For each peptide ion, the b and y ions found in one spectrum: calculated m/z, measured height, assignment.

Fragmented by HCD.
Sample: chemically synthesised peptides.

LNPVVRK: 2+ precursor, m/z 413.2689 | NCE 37
147.113	0.33 y1
228.134	0.08 b2
299.705	0.28 y5++
303.214	0.06 y2
402.282	0.33 y3
501.351	0.29 y4
598.404	1.00 y5

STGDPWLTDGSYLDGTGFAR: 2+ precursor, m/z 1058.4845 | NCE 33
175.119	0.10 y1
189.087	0.10 b2
246.156	0.05 y2
361.135	0.11 b4
450.246	0.10 y4
458.188	0.08 b5
551.294	0.05 y5
608.315	0.81 y6
644.267	0.23 b6
723.342	0.18 y7
757.352	0.27 b7
836.426	0.18 y8
858.399	0.07 b8
878.420	0.20 y16++
999.489	0.20 y9
1086.521	0.12 y10
1143.543	0.69 y11
1258.570	0.54 y12
1359.618	1.00 y13
1472.702	0.38 y14
1658.781	0.05 y15
1755.834	0.02 y16

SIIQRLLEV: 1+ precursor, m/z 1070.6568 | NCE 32
201.123	0.14 b2
314.207	0.19 b3
442.266	0.06 b4
598.367	0.46 b5
629.398	0.12 y5
711.451	0.16 b6
824.535	0.20 b7
870.541	0.09 y7
953.578	1.00 b8

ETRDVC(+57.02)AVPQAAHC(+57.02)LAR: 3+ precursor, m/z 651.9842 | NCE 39
175.119	0.63 y1
246.156	0.06 y2
328.668	0.14 y5++
359.240	0.08 y3
381.166	0.05 b6++
387.199	0.09 b3
416.685	0.05 b7++
463.735	0.05 y8++
502.226	0.24 b4
512.261	0.24 y9++
601.294	0.23 b5
656.330	0.31 y5
727.367	0.32 y6
761.325	0.32 b6
798.404	0.59 y7
832.362	0.95 b7
926.463	0.27 y8
931.430	0.35 b8
1023.515	1.00 y9
1227.579	0.05 b11

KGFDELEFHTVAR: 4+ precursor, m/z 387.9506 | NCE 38
175.119	1.00 y1
186.124	0.12 b2
195.115	0.05 y5+++
246.156	0.11 y2
292.169	0.26 y5++
333.192	0.13 b3
345.224	0.20 y3
365.703	0.08 y6++
446.272	0.66 y4
448.219	0.16 b4
577.262	0.05 b5
583.331	0.23 y5
730.399	0.05 y6
859.442	0.04 y7

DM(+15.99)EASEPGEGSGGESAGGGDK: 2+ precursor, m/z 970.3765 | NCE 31
147.113	0.01 y1
262.140	0.01 y2
263.070	0.23 b2
319.161	0.02 y3
376.183	0.03 y4
392.112	0.32 b3
433.204	0.09 y5
463.149	0.35 b4
504.241	0.04 y6
550.181	0.06 b5
591.273	0.09 y7
631.268	0.13 y15++
679.224	0.09 b6
695.789	0.01 y16++
720.316	0.02 y8
777.337	0.04 y9
833.298	0.01 b8
834.359	0.08 y10
839.345	0.01 y19++
921.391	0.05 y11
962.341	0.02 b9
978.412	0.18 y12
1019.362	0.01 b10
1106.394	0.01 b11
1107.455	0.03 y13
1164.476	0.06 y14
1261.529	1.00 y15
1390.572	0.05 y16
1477.604	0.08 y17
1548.641	0.02 y18
1677.683	0.01 y19

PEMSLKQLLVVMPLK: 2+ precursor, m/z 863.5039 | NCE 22
147.113	0.12 y1
357.250	1.00 y3
488.290	0.41 y4
558.259	0.22 b5
587.359	0.43 y5
750.456	0.90 y13++
799.511	0.19 y7
912.595	0.24 y8
927.497	0.21 b8
1040.654	0.50 y9
1139.649	0.30 b10
1168.749	0.35 y10
1238.718	0.51 b11
1369.758	0.77 b12

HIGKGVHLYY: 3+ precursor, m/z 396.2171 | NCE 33
182.081	1.00 y1
218.637	0.01 b4++
247.148	0.02 b5++
251.150	0.92 b2
296.682	0.01 b6++
308.172	0.04 b3
345.145	0.17 y2
365.211	0.88 b7++
421.753	0.61 b8++
436.267	0.04 b4
493.288	0.05 b5
503.285	0.07 b9++
592.357	0.89 b6
595.287	0.01 y4
729.415	0.08 b7
842.500	0.02 b8

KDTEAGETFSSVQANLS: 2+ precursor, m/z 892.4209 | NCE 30
219.134	0.41 y2
244.129	0.25 b2
474.219	0.26 b4
545.257	0.30 b5
726.336	0.56 b14++
731.321	0.63 b7
783.358	0.19 b15++
832.368	0.45 b8
839.900	1.00 b16++
979.437	0.34 b9
1066.469	0.24 b10
1153.501	0.40 b11
1252.569	0.44 b12